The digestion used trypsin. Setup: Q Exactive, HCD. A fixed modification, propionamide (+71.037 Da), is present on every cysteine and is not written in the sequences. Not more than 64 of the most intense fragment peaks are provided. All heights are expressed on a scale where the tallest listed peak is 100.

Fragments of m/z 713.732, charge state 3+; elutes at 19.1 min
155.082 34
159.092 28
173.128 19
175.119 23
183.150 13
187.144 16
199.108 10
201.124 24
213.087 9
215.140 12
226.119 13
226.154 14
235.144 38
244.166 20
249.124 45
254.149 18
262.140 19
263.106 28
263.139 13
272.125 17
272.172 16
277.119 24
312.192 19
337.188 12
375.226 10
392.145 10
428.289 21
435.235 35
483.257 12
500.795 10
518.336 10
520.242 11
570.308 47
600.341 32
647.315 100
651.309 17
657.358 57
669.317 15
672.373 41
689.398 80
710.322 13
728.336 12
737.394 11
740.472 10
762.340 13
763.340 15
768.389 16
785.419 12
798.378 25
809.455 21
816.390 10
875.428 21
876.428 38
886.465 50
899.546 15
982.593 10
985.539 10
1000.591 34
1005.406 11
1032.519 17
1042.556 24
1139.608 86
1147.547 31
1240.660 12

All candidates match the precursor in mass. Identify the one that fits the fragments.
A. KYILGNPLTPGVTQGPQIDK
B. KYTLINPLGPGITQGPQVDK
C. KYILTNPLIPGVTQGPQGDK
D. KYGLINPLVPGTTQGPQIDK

The answer is A.

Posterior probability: 0.99
Fragment ions:
262.140	y2
375.226	y3
600.341	y5
657.358	y6
785.419	y7
886.465	y8
985.539	y9
1042.556	y10
1139.608	y11
570.308	y11^2
1240.660	y12
518.336	b4
689.398	b6
899.546	b8
1000.591	b9
500.795	b9^2
768.389	y7-NH3
672.373	b6-NH3
254.149	internal-PGV
312.192	internal-PLT
483.257	internal-PGVTQ